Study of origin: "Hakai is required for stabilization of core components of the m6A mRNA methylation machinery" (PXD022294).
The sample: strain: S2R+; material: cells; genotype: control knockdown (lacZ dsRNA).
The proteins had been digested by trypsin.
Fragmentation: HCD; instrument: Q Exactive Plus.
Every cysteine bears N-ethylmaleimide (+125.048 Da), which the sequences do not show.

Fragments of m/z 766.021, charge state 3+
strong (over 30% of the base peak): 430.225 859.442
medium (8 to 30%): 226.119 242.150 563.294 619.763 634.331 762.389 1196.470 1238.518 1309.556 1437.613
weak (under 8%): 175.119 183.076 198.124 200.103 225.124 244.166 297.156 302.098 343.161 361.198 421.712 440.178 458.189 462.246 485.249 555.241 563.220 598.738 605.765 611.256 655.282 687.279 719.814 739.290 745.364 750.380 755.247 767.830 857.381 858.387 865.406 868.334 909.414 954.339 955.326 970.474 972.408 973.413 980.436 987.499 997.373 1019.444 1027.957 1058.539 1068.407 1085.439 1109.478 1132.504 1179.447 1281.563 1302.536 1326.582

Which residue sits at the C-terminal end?
That is arginine (R).

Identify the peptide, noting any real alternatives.
IQLEEHDDEEAQPQATTWR, 99%

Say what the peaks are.
175.119,y_1
361.198,y_2
462.246,y_3
563.294,y_4
634.331,y_5
762.389,y_6
859.442,y_7
430.225,y_7²⁺
987.499,y_8
1058.539,y_9
1027.957,y_17²⁺
242.150,b_2
750.380,b_6
865.406,b_7
980.436,b_8
1109.478,b_9
555.241,b_9²⁺
1238.518,b_10
619.763,b_10²⁺
1309.556,b_11
655.282,b_11²⁺
1437.613,b_12
767.830,b_13²⁺
745.364,y_6-NH3
421.712,y_7-NH3²⁺
970.474,y_8-NH3
485.249,y_8-H2O²⁺
1019.444,y_17-NH3²⁺
225.124,b_2-NH3
858.387,b_15-H2O²⁺
1281.563,a_11
198.124,int(QP-CO)
200.103,int(AQ)
226.119,int(QP)
297.156,int(AQP)
458.189,int(EEAQ)